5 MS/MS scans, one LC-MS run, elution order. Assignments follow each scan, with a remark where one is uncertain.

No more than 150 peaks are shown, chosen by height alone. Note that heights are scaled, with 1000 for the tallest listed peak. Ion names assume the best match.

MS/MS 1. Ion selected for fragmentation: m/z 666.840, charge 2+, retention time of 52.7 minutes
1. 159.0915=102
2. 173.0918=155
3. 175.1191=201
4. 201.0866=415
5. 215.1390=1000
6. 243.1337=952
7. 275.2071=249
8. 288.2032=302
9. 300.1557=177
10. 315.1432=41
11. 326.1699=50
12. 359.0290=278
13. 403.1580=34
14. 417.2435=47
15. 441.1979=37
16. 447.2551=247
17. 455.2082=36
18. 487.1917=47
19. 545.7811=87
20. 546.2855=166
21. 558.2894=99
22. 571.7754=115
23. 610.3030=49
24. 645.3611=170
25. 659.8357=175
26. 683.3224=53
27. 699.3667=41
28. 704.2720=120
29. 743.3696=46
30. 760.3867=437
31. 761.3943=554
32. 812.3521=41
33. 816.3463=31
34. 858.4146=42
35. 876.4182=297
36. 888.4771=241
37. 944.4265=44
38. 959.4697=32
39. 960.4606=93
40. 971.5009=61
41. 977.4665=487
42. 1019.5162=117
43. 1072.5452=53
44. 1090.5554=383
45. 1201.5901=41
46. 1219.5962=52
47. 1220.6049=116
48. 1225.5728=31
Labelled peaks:
275.2071	y2 +KK
447.2551	y4 +GN[+0.9840]
761.3943	y6 +WQ
876.4182	y7 +D
977.4665	y8 +T
1090.5554	y9 +L
545.7811	y9 2+
1219.5962	y10 +E
610.3030	y10 2+
243.1337	b2 +IE
558.2894	y5-NH3
858.4146	y7-H2O
959.4697	y8-H2O
1072.5452	y9-H2O
1201.5901	y10-H2O
215.1390	a2
315.1432	internal-WQ
403.1580	internal-TDW
487.1917	internal-DWQG
159.0915	immonium W
Candidates, best first:
#1 IELTDWQGN[+0.9840]KK (0.95)

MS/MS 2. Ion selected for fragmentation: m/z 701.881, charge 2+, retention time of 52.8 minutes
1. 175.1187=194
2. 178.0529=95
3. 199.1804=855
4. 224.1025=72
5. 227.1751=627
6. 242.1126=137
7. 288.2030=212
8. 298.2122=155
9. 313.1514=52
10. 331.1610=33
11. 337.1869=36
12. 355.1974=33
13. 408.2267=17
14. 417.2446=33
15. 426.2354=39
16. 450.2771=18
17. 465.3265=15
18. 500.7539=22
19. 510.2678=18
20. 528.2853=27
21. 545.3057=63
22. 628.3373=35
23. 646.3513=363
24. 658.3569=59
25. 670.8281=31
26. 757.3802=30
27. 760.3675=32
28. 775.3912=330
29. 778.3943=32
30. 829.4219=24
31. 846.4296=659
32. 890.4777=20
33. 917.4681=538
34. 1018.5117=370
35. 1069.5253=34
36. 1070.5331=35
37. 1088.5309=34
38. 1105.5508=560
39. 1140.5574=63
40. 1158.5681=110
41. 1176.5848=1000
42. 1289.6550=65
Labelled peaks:
175.1187	y1 +R
288.2030	y2 +L
417.2446	y3 +E
545.3057	y4 +Q
646.3513	y5 +T
775.3912	y6 +E
846.4296	y7 +A
917.4681	y8 +A
1018.5117	y9 +T
1105.5508	y10 +S
1176.5848	y11 +A
227.1751	b2 +IL
298.2122	b3 +A
628.3373	y5-H2O
757.3802	y6-H2O
500.7539	y9-H2O 2+
1158.5681	y11-H2O
199.1804	a2
331.1610	internal-ASTA
Candidates, best first:
#1 ILASTAAETQELR (0.99)

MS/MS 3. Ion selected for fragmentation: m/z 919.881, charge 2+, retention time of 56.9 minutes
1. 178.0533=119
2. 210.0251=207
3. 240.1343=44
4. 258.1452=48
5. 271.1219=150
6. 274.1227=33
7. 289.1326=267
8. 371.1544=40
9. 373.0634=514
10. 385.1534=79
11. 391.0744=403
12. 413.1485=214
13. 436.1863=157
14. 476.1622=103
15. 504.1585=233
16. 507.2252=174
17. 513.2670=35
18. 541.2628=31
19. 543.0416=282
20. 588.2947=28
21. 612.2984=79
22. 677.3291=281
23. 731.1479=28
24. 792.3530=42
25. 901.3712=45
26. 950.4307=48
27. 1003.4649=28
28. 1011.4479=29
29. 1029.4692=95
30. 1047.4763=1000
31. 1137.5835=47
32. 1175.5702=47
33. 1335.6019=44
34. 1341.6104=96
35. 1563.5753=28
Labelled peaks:
436.1863	y3 +C[+57.0215]EK
507.2252	y4 +A
677.3291	y6 +GL
792.3530	y7 +D
950.4307	y9 +GT
1047.4763	y10 +P
1175.5702	y11 +K
588.2947	y11 2+
1335.6019	y12 +C[+57.0215]
391.0744	b3 +C[+39.9949]SC[+57.0215]
504.1585	b4 +I
258.1452	y2-H2O
1029.4692	y10-H2O
373.0634	b3-H2O
476.1622	a4
274.1227	internal-C[+57.0215]I
289.1326	internal-C[+57.0215]K
371.1544	internal-PGTD
541.2628	internal-PGTDGL
Candidates, best first:
#1 C[+39.9949]SC[+57.0215]IC[+57.0215]KPGTDGLAC[+57.0215]EK (0.75)
#2 another sequence or form (0.25)

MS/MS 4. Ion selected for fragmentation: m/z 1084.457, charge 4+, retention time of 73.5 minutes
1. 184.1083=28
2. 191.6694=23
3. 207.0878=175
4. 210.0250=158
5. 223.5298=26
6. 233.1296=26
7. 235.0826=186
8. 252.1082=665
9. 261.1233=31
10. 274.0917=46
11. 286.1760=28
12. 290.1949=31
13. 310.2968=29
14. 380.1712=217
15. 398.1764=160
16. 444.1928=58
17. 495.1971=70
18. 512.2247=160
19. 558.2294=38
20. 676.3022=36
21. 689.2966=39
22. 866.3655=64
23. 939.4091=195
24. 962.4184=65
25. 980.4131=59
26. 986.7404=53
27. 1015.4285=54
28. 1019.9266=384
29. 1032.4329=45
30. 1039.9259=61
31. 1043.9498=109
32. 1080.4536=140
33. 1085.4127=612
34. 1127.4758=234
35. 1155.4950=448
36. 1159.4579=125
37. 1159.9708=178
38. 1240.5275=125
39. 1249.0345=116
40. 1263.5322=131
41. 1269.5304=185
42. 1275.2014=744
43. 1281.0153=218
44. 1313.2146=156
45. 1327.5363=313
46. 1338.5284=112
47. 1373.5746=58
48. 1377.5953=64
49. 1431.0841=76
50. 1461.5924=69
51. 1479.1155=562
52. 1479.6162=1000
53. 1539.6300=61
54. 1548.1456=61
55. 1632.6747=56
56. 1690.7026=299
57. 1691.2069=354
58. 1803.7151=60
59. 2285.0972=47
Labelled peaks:
939.4091	y7
1155.4950	y9 +SE
1327.5363	y11 +GD
1539.6300	y13 +PD
1159.4579	y19 2+
1373.5746	y23 2+
1431.0841	y24 2+ +N[+0.9840]
986.7404	y25 3+ +P
1548.1456	y26 2+ +H
1032.4329	y26 3+
1690.7026	y29 2+ +PST
1127.4758	y29 3+
1275.2014	y33 3+
1313.2146	y34 3+ +N
261.1233	b2 +YP
398.1764	b3 +H
512.2247	b4 +N
1240.5275	b11
1377.5953	b12 +H
689.2966	b12 2+
1263.5322	b22 2+
380.1712	b3-H2O
495.1971	b4-NH3
1043.9498	b19-H2O 2+
233.1296	a2
252.1082	internal-HN
444.1928	internal-PNMT
1691.2069	y29 2+ isotope
Candidates, best first:
#1 YPHNPNMTPSTHPN[+0.9840]ADLESNFC[+57.0215]RNPDGDSEGPWC[+57.0215]YTR (0.35)
#2 YPHNPNMTPSTHPNADLESNFC[+57.0215]RN[+0.9840]PDGDSEGPWC[+57.0215]YTR (0.30)
#3 YPHNPNMTPSTHPNADLESN[+0.9840]FC[+57.0215]RNPDGDSEGPWC[+57.0215]YTR (0.15)
#4 another sequence or form (0.20)

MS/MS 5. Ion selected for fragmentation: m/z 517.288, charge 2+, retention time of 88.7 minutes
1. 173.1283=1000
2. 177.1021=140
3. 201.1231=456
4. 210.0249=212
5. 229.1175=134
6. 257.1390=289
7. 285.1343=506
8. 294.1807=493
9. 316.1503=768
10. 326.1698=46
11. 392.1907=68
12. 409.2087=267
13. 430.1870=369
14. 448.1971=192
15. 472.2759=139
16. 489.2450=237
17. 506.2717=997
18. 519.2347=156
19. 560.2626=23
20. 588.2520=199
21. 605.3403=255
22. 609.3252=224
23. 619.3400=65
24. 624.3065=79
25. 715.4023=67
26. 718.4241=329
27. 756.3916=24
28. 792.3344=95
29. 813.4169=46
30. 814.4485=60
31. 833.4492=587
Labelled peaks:
506.2717	y4
605.3403	y5 +V
718.4241	y6 +L
833.4492	y7 +D
201.1231	b2 +SL
316.1503	b3 +D
392.1907	y3-NH3
489.2450	y4-NH3
173.1283	a2
229.1175	internal-LD
Candidates, best first:
#1 SLDLVPSFR (0.99)

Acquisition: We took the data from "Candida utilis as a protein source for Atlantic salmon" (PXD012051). The biological source of the sample is Salmo salar. The sample: material: blood plasma. The proteins were cleaved with trypsin. The instrument used was Q Exactive.